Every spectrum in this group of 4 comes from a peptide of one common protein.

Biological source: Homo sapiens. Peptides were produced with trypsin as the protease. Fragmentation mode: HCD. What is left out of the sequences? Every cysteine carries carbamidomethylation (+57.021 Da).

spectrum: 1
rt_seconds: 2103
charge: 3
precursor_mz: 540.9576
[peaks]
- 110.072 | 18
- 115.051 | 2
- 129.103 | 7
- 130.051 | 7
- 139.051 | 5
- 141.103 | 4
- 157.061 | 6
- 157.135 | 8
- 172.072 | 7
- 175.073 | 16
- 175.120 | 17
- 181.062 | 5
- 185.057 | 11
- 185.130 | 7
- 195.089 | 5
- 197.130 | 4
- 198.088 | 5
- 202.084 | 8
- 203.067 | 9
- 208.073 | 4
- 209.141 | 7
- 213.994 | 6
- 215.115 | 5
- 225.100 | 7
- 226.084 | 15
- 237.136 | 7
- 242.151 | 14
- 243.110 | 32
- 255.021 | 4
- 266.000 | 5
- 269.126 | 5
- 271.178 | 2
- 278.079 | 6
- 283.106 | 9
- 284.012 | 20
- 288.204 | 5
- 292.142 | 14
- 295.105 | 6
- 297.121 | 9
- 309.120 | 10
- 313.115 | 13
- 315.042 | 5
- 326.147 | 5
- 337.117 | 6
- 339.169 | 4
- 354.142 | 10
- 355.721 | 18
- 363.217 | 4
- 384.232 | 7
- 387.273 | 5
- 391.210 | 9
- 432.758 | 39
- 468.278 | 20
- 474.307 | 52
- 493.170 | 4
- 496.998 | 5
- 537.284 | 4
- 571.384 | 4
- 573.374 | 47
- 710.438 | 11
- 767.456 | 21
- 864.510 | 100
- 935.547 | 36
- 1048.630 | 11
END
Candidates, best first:
#1 DSQNGAIAPGHVSVIR (99%)
Assigned peaks:
* 175.12 = y1 +R
* 288.20 = y2 +I
* 387.27 = y3 +V
* 474.31 = y4 +S
* 573.37 = y5 +V
* 710.44 = y6 +H
* 355.72 = y6++
* 767.46 = y7 +G
* 384.23 = y7++
* 864.51 = y8 +P
* 432.76 = y8++
* 935.55 = y9 +A
* 468.28 = y9++
* 1048.63 = y10 +I
* 203.07 = b2 +DS
* 271.18 = y2-NH3
* 185.06 = b2-H2O
* 313.12 = b3-H2O
* 175.07 = a2
* 157.14 = int(AI-CO)
* 172.07 = int(NG)
* 185.13 = int(AI)
* 195.09 = int(GH)
* 209.14 = int(HV-CO)
* 215.12 = int(QN-CO)
* 237.14 = int(HV)
* 242.15 = int(GAI)
* 243.11 = int(QN)
* 292.14 = int(PGH)
* 391.21 = int(PGHV)
* 110.07 = immonium H

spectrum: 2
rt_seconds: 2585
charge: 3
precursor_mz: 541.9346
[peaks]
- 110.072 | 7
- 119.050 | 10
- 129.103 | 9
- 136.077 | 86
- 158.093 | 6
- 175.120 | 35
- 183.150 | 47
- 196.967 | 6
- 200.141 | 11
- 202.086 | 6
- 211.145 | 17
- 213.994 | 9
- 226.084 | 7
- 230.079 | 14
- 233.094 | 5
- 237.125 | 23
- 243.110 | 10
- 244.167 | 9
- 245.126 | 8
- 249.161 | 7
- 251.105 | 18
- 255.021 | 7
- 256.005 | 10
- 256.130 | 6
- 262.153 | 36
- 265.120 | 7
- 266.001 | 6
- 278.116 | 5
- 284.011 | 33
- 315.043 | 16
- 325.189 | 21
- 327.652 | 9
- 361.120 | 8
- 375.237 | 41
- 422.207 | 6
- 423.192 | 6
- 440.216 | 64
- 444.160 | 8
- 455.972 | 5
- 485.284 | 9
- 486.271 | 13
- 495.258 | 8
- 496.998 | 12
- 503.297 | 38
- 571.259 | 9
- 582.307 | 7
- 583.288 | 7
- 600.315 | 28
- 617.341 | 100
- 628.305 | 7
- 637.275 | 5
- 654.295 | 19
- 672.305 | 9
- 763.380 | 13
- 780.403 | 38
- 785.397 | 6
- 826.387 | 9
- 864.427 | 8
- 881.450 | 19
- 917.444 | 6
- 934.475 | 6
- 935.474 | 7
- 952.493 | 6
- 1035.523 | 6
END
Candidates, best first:
#1 PINN(deam)MTATYNQLSR (95%)
Assigned peaks:
* 175.12 = y1 +R
* 262.15 = y2 +S
* 375.24 = y3 +L
* 503.30 = y4 +Q
* 617.34 = y5 +N
* 780.40 = y6 +Y
* 881.45 = y7 +T
* 952.49 = y8 +A
* 211.15 = b2 +PI
* 325.19 = b3 +N
* 440.22 = b4 +N(deam)
* 571.26 = b5 +M
* 672.31 = b6 +T
* 158.09 = y1-NH3
* 245.13 = y2-NH3
* 485.28 = y4-H2O
* 486.27 = y4-NH3
* 600.32 = y5-NH3
* 763.38 = y6-NH3
* 864.43 = y7-NH3
* 934.48 = y8-H2O
* 1035.52 = y9-H2O
* 422.21 = b4-H2O
* 423.19 = b4-NH3
* 654.30 = b6-H2O
* 826.39 = b8-H2O
* 183.15 = a2
* 230.08 = int(NN(deam))
* 237.13 = int(TY-CO)
* 243.11 = int(NQ)
* 265.12 = int(TY)
* 278.12 = int(YN)
* 361.12 = int(NN(deam)M)
* 136.08 = immonium Y

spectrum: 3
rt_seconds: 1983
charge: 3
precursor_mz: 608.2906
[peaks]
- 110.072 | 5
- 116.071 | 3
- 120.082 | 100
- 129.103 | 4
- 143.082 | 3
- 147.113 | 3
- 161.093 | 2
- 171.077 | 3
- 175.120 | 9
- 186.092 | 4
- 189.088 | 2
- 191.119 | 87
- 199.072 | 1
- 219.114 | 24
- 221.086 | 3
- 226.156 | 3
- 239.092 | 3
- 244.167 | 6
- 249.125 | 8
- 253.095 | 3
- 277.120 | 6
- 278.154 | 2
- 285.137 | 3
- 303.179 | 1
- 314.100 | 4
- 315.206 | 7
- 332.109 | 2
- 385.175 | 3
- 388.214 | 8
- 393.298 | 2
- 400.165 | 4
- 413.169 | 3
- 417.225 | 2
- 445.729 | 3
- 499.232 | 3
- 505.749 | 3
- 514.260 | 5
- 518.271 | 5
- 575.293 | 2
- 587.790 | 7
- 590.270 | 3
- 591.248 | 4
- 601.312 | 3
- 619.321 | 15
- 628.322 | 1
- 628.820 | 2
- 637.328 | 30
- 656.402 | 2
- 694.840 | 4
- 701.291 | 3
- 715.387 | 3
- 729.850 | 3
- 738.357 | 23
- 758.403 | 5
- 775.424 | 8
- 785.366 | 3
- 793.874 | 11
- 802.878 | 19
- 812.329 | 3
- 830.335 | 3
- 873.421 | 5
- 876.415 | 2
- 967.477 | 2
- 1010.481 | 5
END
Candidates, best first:
#1 AFESDVFHN(deam)RTTNQR (99%)
Assigned peaks:
* 175.12 = y1 +R
* 303.18 = y2 +Q
* 417.23 = y3 +N
* 518.27 = y4 +T
* 619.32 = y5 +T
* 775.42 = y6 +R
* 388.21 = y6++
* 445.73 = y7++ +N(deam)
* 514.26 = y8++ +H
* 587.79 = y9++ +F
* 637.33 = y10++ +V
* 694.84 = y11++ +D
* 738.36 = y12++ +S
* 802.88 = y13++ +E
* 876.42 = y14++ +F
* 219.11 = b2 +AF
* 601.31 = y5-H2O
* 758.40 = y6-NH3
* 873.42 = y7-NH3
* 1010.48 = y8-NH3
* 505.75 = y8-NH3++
* 628.32 = y10-H2O++
* 628.82 = y10-NH3++
* 729.85 = y12-NH3++
* 793.87 = y13-H2O++
* 191.12 = a2
* 249.13 = int(FE-CO)
* 253.10 = int(HN(deam))
* 277.12 = int(FE)
* 285.14 = int(FH)
* 314.10 = int(ESD-H2O)
* 332.11 = int(ESD)
* 400.17 = int(FHN(deam))
* 499.23 = int(DVFH)
* 110.07 = immonium H
* 120.08 = immonium F

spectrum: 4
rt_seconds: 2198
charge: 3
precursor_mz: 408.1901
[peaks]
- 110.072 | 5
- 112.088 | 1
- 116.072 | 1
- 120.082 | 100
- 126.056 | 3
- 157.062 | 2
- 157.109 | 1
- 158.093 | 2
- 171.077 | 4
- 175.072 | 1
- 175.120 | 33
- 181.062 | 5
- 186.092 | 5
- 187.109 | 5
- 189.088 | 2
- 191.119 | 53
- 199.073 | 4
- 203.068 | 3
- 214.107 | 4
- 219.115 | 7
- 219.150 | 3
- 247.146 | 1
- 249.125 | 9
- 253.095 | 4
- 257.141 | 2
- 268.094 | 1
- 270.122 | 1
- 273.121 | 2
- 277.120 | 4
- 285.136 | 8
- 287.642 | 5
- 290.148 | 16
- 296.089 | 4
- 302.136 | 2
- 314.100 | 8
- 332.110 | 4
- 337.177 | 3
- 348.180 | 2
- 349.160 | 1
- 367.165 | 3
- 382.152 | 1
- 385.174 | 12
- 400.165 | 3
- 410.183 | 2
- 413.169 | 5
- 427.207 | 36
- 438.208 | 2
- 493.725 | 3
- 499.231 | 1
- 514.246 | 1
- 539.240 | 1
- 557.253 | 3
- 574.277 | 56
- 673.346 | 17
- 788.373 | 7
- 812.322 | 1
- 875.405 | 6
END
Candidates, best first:
#1 AFESDVFHN(deam)R (99%)
Assigned peaks:
* 175.12 = y1 +R
* 290.15 = y2 +N(deam)
* 427.21 = y3 +H
* 214.11 = y3++
* 574.28 = y4 +F
* 287.64 = y4++
* 673.35 = y5 +V
* 337.18 = y5++
* 788.37 = y6 +D
* 875.41 = y7 +S
* 438.21 = y7++
* 219.12 = b2 +AF
* 157.11 = y1-H2O
* 158.09 = y1-NH3
* 273.12 = y2-NH3
* 410.18 = y3-NH3
* 557.25 = y4-NH3
* 493.73 = y8-H2O++
* 191.12 = a2
* 175.07 = int(SD-CO)
* 203.07 = int(SD)
* 219.15 = int(VF-CO)
* 247.15 = int(VF)
* 249.13 = int(FE-CO)
* 253.10 = int(HN(deam))
* 257.14 = int(FH-CO)
* 277.12 = int(FE)
* 285.14 = int(FH)
* 302.14 = int(SDV)
* 314.10 = int(ESD-H2O)
* 332.11 = int(ESD)
* 400.17 = int(FHN(deam))
* 499.23 = int(DVFH)
* 110.07 = immonium H
* 112.09 = immonium R-NH3
* 120.08 = immonium F

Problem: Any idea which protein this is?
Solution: TRAF-type zinc finger domain-containing protein 1 (TRAFD1, O14545).

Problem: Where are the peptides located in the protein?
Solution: AFESDVFHNR (188-197), AFESDVFHNRTTNQR (188-202), PINNMTATYNQLSR (454-467), DSQNGAIAPGHVSVIR (500-515).

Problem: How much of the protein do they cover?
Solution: 45/582 residues (8%).